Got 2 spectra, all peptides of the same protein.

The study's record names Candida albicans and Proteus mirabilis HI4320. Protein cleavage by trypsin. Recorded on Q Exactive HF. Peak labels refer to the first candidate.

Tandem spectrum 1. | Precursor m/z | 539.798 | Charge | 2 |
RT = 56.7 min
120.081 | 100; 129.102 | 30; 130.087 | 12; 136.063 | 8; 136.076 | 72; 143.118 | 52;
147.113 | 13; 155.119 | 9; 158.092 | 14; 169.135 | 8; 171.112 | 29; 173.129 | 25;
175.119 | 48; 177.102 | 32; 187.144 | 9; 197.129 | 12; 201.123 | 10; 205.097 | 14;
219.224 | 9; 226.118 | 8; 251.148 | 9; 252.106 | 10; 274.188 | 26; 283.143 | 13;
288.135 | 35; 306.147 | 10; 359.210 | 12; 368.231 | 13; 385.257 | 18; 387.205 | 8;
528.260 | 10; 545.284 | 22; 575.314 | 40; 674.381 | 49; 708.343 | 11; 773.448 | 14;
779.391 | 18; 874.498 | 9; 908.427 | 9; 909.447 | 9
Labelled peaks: {"120.081": "imm F", "143.118": "int VA-CO", "158.092": "y1-NH3", "171.112": "int VA", "173.129": "int TV-CO", "175.119": "y1", "177.102": "a2", "201.123": "int TV", "205.097": "b2", "274.188": "y2", "288.135": "b3-H2O", "306.147": "b3", "387.205": "b4-H2O", "575.314": "b6", "674.381": "y6", "773.448": "y7", "874.498": "y8"}
Candidates, best first:
#1 GFTVVATEVR | 0.99

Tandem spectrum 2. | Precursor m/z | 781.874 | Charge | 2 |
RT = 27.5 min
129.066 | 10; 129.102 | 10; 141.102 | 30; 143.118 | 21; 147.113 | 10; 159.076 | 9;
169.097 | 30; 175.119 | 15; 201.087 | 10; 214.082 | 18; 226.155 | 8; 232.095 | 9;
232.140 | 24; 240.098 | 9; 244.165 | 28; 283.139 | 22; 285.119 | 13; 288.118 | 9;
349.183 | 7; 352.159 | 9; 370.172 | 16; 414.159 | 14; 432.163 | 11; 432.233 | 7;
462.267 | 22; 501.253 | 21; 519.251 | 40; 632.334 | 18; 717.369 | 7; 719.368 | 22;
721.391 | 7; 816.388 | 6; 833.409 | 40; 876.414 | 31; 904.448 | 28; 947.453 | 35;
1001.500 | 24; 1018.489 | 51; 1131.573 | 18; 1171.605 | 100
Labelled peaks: {"175.119": "y1", "214.082": "b3-H2O", "232.095": "b3", "285.119": "b4-H2O", "288.118": "int SAE", "349.183": "y3", "414.159": "b5-H2O", "462.267": "y4", "876.414": "y8", "947.453": "y9", "1018.489": "y10", "1131.573": "y11"}
Candidates, best first:
#1 SGSAEIAAGNQDLSSR | 0.99

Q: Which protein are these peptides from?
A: Methyl-accepting chemotaxis protein (PMI2380, B4EW68, Proteus mirabilis).

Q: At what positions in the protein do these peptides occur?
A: SGSAEIAAGNQDLSSR (270-285), GFTVVATEVR (386-395).

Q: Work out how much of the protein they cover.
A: The peptides cover 26 of the 510 residues, i.e. 5%.